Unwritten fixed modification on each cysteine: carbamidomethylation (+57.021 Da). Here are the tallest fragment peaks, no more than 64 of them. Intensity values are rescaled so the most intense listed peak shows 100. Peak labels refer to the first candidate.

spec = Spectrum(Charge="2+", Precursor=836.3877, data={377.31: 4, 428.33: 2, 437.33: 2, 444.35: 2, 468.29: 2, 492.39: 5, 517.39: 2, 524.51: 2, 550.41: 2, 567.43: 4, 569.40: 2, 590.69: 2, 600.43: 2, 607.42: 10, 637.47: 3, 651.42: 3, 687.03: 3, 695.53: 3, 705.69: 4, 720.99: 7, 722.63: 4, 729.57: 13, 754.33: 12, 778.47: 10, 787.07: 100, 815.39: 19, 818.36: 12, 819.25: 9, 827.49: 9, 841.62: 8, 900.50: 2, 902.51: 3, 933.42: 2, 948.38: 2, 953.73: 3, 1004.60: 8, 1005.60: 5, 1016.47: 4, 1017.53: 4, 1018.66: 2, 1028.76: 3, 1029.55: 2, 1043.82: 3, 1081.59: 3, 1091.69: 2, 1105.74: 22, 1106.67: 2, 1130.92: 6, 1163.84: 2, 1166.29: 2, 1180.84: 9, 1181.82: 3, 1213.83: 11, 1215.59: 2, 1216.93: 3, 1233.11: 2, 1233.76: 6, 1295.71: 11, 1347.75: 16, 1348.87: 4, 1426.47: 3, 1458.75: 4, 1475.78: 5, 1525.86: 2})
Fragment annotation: {"377.31": "y(3)", "492.39": "y(4)", "607.42": "y(5)", "754.33": "y(6)", "841.62": "y(7)", "1004.60": "y(8)", "1105.74": "y(9)", "1233.76": "y(10)", "1347.75": "y(11)", "1475.78": "y(12)", "787.07": "y(13)²⁺", "567.43": "b(5)", "1180.84": "b(10)", "1295.71": "b(11)", "1525.86": "b(13)", "1215.59": "y(10)-H2O", "1458.75": "y(12)-NH3", "729.57": "y(12)-H2O²⁺", "550.41": "b(5)-NH3", "651.42": "b(6)-NH3", "900.50": "b(8)-H2O", "827.49": "precursor-H2O²⁺", "1005.60": "y(8) M+1", "1106.67": "y(9) M+1", "1181.82": "b(10) M+1", "1348.87": "y(11) M+1"}
Ranking:
* VPQNQTYSFDDMVK | 0.99
PTMs: none
Calculated monoisotopic mass: 1670.7610 Da
Explained intensity: 63%
Backbone bonds with an ion: 12 of 13
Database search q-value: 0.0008
Protein: Glutamate--tRNA ligase (gltX, A6QEI0)
Protein positions: 159-172
Species: Staphylococcus aureus
Stretches of unproven order: M12-V13

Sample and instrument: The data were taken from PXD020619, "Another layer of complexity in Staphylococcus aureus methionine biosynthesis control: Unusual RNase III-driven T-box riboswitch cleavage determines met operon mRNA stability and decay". The sample was prepared from Staphylococcus aureus subsp. aureus str. Newman. Sample details: strain: Newman; material: cells; medium: chemically defined medium without methionine; treatment: methionine addition after methionine deprivation; dose: 10 mM methionine. Protease for the digest: trypsin. Fragment m/z values are accurate only to about 0.5.